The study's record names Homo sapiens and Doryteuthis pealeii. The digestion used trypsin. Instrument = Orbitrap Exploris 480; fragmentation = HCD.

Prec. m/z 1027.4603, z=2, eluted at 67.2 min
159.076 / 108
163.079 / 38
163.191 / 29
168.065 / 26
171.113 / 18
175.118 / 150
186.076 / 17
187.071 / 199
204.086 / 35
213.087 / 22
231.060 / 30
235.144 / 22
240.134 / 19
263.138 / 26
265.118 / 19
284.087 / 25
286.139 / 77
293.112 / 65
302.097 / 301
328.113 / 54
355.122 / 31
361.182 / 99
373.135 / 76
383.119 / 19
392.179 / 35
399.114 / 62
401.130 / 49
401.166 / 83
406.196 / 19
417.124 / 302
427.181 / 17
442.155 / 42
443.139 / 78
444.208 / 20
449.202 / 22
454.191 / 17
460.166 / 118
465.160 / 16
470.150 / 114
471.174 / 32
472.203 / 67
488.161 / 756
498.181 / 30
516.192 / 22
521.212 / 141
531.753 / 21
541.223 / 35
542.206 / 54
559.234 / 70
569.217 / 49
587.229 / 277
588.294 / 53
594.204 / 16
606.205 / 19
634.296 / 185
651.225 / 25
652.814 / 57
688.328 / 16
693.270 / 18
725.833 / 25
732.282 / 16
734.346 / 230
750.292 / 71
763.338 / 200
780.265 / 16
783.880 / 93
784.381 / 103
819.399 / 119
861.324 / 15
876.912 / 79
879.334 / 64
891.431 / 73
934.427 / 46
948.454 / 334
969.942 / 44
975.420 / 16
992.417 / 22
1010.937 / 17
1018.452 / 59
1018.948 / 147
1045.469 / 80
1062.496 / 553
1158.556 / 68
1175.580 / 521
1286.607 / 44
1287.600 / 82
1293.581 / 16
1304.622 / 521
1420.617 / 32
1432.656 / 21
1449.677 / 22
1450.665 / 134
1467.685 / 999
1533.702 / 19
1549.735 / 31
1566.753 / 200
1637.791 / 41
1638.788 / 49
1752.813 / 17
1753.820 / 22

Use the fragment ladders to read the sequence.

Precursor m/z = 1027.4603, charge = 2+, neutral mass = 2052.906 Da.

For the y series, read from the C-terminus and start from water plus a proton (19.018):
y1 175.118: +156.100 = R
y? 361.182: +186.064 = tentatively W, or A + D, or E + G, order unknown
y? 521.212: +160.030 = C(+57.02)
y? 634.296: +113.084 = L/I
y? 763.338: +129.042 = E
y? 891.431: +128.093 = K
y? 948.454: +57.023 = G
y? 1062.496: +114.042 = N
y? 1175.580: +113.084 = L/I
y? 1304.622: +129.042 = E
y? 1467.685: +163.063 = Y
y? 1566.753: +99.068 = V
y? 1637.791: +71.038 = A
y? 1752.813: +115.022 = D
Delta (MH+ - last y): 301.10 = tentatively D + W, order unknown

The b series goes from the N-terminus, and its starting value is a proton (1.007):
b? 187.071: +186.064 = tentatively W, or A + D, or E + G, order unknown
b? 302.097: +115.026 = D
b? 417.124: +115.027 = D
b? 488.161: +71.037 = A
b? 587.229: +99.068 = V
b? 750.292: +163.063 = Y
b? 879.334: +129.042 = E
b? 992.417: +113.083 = L/I
b? 1420.617: +428.200 = a stretch of undetermined residues
b? 1533.702: +113.085 = L/I

Sequence with mass gaps: [gap 186.064]DDAVYELNGKELC(cam)[gap 186.064]R. Read L as L or I.

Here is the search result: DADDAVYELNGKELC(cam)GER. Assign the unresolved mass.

DA accounts for the 186.064 gap (calc. 186.064).
GE accounts for the 186.064 gap (calc. 186.064).
Calculated mass 2052.906 Da; observed 2052.906 Da.

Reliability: near certain
Peak identities:
159.076 → a2
171.113 → int AV
175.118 → y1
187.071 → b2
231.060 → int DD
235.144 → int VY-CO
263.138 → int VY
265.118 → int YE-CO
284.087 → b3-H2O
286.139 → int DAV
293.112 → int YE
302.097 → b3
361.182 → y3
373.135 → int ADDA
392.179 → int VYE
399.114 → b4-H2O
401.166 → int DDAV
406.196 → int YEL
417.124 → b4
449.202 → int DAVY
460.166 → a5
470.150 → b5-H2O
488.161 → b5
521.212 → y4
531.753 → y9++
559.234 → a6
569.217 → b6-H2O
587.229 → b6
588.294 → y10++
634.296 → y5
652.814 → y11++
725.833 → y12-NH3++
732.282 → b7-H2O
734.346 → y12++
750.292 → b7
763.338 → y6
783.880 → y13++
784.381 → y13++ 13C
819.399 → y14++
861.324 → b8-H2O
876.912 → y15++
879.334 → b8
891.431 → y7
934.427 → y16++
948.454 → y8
969.942 → y17++
992.417 → b9
1018.452 → precursor-H2O++
1018.948 → precursor-NH3++
1045.469 → y9-NH3
1062.496 → y9
1158.556 → y10-NH3
1175.580 → y10
1286.607 → y11-H2O
1287.600 → y11-NH3
1304.622 → y11
1420.617 → b13
1449.677 → y12-H2O
1450.665 → y12-NH3
1467.685 → y12
1533.702 → b14
1549.735 → y13-NH3
1566.753 → y13
1637.791 → y14
1638.788 → y14 13C
1752.813 → y15
1753.820 → y15 13C